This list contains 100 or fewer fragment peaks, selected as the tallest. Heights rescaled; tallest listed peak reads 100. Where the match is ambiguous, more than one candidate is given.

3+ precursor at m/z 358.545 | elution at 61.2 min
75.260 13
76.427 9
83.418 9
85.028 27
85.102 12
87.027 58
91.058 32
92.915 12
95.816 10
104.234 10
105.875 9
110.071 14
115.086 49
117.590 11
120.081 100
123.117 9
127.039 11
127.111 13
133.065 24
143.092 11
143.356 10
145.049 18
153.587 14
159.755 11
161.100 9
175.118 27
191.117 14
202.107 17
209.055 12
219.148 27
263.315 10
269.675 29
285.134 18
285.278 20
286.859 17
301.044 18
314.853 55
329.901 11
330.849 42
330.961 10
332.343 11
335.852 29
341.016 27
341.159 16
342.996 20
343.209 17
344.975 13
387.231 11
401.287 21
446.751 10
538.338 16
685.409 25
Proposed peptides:
* AAFVFHLLR (0.99)
Modifications: none; Elemental formula: C53H80N14O10; Calculated monoisotopic mass: 1072.6182 Da; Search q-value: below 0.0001; Protein match: Putative Peptidase M (NITMOv2_4439, A0A0K2GIM5); Protein's organism: Nitrospira moscoviensis; Order not shown by the fragments: A1-V4
Ions assigned: immonium F = 120.081, a2 = 115.086, y4^2 = 269.675, y1 = 175.118, y5 = 685.409, y3 = 401.287, y5^2 = 343.209, y4 = 538.338, immonium H = 110.071

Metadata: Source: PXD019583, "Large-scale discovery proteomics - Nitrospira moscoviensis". Material from Nitrospira moscoviensis was analysed. Experimental condition: run type: fraction series; strain: M-1; genome: NZ_CP011801.1; material: cells; medium: NOB mineral salts medium with nitrite; setting: membrane bioreactor, steady state; extract: soluble protein fraction, high pH reversed-phase fractionated; fraction: high pH fraction 8. Peptides were produced with trypsin as the protease. The instrument in this experiment was Q Exactive.